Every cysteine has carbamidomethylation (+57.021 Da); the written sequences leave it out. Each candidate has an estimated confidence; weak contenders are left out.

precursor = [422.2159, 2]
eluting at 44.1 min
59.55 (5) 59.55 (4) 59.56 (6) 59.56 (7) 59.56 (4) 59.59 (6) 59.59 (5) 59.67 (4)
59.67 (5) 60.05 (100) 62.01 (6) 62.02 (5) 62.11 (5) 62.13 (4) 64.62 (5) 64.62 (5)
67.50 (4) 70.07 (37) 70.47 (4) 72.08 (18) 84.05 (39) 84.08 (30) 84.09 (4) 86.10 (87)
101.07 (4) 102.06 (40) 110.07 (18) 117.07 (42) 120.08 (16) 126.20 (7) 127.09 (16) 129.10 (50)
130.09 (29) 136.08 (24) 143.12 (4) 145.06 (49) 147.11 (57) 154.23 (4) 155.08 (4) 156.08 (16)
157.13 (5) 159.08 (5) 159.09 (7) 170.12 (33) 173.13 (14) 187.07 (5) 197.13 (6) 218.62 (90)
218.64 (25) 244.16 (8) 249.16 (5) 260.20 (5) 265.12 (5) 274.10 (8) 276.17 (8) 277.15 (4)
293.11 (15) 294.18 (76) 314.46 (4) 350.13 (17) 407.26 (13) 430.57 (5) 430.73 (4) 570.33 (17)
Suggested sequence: SGEYIFK [98%]
Mods: none
Monoisotopic mass: 842.4174 Da
Precursor error: -0.2 ppm
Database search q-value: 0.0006
Measured neutral mass: 842.417 Da
Fragment annotation:
60.05,a1
84.05,E-H2O immonium
84.08,K-NH3 immonium
86.10,L/I immonium
102.06,E immonium
117.07,a2
120.08,F immonium
129.10,y1-H2O
130.09,y1-NH3
136.08,Y immonium
145.06,b2
147.11,y1
159.08,int GE-CO
187.07,int GE
265.12,int EY-CO
274.10,b3
276.17,y2-H2O
277.15,y2-NH3
293.11,int EY
294.18,y2
350.13,int GEY
407.26,y3
570.33,y4

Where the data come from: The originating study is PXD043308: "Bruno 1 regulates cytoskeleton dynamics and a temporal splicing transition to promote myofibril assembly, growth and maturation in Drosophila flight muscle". This sample is of Drosophila melanogaster origin. The sample: material: flight muscle. Proteins were subjected to digestion with trypsin. Fragmentation by HCD; spectra measured on Q Exactive HF.